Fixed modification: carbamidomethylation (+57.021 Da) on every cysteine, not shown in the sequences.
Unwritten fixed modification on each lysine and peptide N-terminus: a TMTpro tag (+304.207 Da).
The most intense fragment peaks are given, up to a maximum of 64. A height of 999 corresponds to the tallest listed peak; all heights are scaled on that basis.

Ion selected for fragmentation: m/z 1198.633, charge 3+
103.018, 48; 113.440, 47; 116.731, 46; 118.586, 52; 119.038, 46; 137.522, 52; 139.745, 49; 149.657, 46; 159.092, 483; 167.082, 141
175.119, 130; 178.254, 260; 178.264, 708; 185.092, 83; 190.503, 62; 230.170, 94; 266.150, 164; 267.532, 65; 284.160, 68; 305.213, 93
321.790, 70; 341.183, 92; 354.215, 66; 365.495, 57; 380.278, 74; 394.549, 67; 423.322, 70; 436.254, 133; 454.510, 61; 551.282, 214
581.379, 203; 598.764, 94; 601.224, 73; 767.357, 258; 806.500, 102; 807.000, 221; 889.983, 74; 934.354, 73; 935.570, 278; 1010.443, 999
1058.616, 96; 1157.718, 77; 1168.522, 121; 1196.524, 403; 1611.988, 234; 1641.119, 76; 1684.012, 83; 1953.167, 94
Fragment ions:
175.12,y1
581.38,y5
935.57,y9
1611.99,y12
806.50,y12(2+)
436.25,b1
551.28,b2
767.36,b4
1010.44,b6
1196.52,b7
354.22,y3-17
1168.52,a7
167.08,PS-18 internal
185.09,PS internal
266.15,PSV-18 internal
284.16,PSV internal
341.18,PTAA internal
159.09,Imm-W
305.21,tag ion
Shortlist:
* MDTDQDWPSVYPTAAPFKPSAVPLPVR (prob. 90%)
Modified residues: only the fixed ones; Monoisotopic mass: 3592.8885 Da; Explained intensity: 59%; Protein: Small ribosomal subunit protein mS35 (Mrps35, Q8BJZ4); Residues: 57-83; Measured neutral mass: 3592.877 Da

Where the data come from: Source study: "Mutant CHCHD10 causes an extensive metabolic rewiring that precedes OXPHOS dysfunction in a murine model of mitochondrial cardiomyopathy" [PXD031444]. Source species: Mus musculus. Conditions of this sample: material: heart. Digestion enzyme: trypsin. The instrument in this experiment was Orbitrap Fusion Lumos; ions were fragmented by HCD.